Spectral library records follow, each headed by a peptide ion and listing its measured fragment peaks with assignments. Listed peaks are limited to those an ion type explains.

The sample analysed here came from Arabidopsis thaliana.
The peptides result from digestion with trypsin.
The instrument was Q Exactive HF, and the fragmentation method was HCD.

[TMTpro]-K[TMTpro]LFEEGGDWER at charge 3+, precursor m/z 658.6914
102.056 10 imm E
112.087 8 imm R-NH3
120.081 12 imm F
158.092 10 y1-NH3
159.092 24 imm W
175.119 74 y1
305.214 57 cleaved tag
369.262 11 b1++
425.804 8 b2++
490.241 100 y3
719.312 30 y6
742.915 18 b8++
848.353 19 y7
How sure: very high